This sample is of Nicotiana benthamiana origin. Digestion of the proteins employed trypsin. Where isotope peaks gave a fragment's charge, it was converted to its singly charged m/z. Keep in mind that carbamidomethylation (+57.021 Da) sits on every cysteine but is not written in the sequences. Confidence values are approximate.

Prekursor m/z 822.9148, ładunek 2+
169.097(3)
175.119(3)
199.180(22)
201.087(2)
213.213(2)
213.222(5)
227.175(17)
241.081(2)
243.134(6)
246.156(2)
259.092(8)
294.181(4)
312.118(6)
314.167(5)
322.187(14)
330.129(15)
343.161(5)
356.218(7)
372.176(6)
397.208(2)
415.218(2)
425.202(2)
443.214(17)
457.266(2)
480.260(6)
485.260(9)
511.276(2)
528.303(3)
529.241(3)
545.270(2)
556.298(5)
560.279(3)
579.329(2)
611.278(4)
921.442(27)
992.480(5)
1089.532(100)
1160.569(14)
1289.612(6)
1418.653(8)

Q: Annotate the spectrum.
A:
mz,ion
169.097,AP internal
175.119,y1+
199.180,a2+
201.087,EA internal
227.175,b2+
241.081,EE-H2O internal
243.134,IE internal
259.092,EE internal
312.118,EEA-H2O internal
322.187,y2+
330.129,EEA internal
356.218,b3+
372.176,IEE internal
443.214,IEEA internal
457.266,a4+
485.260,b4+
528.303,a5+
545.270,y10++
556.298,b5+
611.278,y5+
921.442,y8+
992.480,y9+
1089.532,y10+
1160.569,y11+
1289.612,y12+
1418.653,y13+

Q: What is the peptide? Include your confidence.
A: IIEEAPAPNVSSDFR
Estimated probability: 99%
Not ruled out: nothing close

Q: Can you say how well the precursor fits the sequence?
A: m/z (calc) = 822.9150; error = -0.3 ppm.

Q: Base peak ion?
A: Ion: y10+. m/z: 1089.532. Corresponds to the last 10 residues (PAPNVSSDFR), charge 1+.

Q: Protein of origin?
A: Methylcrotonoyl-CoA carboxylase subunit alpha, mitochondrial (LOC104216169, A0A1U7VDQ2, Nicotiana sylvestris), residues 275 to 289; number of other genes with the same peptide: 2.